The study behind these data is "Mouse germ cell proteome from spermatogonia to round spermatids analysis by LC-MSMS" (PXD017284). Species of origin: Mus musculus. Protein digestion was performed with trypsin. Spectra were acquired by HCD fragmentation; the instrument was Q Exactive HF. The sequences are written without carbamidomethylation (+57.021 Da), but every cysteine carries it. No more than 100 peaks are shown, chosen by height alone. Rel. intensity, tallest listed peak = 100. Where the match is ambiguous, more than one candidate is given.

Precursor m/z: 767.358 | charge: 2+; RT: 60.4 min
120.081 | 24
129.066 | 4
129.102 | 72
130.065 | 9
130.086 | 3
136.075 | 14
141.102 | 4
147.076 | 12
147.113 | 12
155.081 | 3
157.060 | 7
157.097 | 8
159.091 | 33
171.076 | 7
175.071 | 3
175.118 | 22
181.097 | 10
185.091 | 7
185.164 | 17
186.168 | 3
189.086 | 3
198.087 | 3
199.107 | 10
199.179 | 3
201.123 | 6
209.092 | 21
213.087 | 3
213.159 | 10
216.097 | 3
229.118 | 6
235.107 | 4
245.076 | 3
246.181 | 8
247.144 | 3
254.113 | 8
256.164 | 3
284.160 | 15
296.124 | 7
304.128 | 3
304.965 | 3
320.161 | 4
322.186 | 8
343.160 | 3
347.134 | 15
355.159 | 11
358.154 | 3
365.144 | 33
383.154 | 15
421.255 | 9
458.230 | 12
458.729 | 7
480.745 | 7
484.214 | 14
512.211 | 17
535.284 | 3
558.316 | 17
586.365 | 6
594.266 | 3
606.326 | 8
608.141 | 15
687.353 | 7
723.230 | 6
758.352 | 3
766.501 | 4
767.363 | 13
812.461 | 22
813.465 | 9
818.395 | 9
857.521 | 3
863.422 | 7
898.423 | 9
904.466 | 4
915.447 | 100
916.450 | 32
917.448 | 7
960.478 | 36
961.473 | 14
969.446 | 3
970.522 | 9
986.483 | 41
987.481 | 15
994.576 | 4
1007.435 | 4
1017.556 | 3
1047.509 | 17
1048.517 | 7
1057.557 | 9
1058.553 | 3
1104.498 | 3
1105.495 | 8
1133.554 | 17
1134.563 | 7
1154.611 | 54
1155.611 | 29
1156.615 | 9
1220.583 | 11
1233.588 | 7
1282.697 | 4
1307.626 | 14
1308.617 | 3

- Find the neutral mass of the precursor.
  (m/z − 1.00728) × 2 = 1532.701 Da.

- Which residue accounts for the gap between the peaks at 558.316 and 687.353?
  Gap: 129.037 | Match: glutamate (E) | Residue mass: 129.043

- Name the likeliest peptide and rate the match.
    EPSSFAPMEHVFR (99%)

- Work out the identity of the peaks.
  immonium F = 120.081, y1 = 175.118, a2 = 199.107, b2-H2O = 209.092, b3-H2O = 296.124, y2 = 322.186, b4-H2O = 383.154, y3 = 421.255, y7^2 = 458.230, y7^2 13C = 458.729, y4 = 558.316, int(PMEHV) = 594.266, y5 = 687.353, p-H2O^2 = 758.352, p^2 = 767.363, y6 = 818.395, y7-NH3 = 898.423, y7 = 915.447, y7 13C = 916.450, y7 13C2 = 917.448, y8 = 986.483, y8 13C = 987.481, y9 = 1133.554, y9 13C = 1134.563, y10 = 1220.583, y11 = 1307.626
Probably co-isolated: TSLWSPGAEAGTMVK, charge 2, m/z 767.88; its peaks: y1 = 147.113, b2 = 189.086, y2 = 246.181, y6 = 606.326, y9 = 863.422, y10 = 960.478, y11 = 1047.509, y12 = 1233.588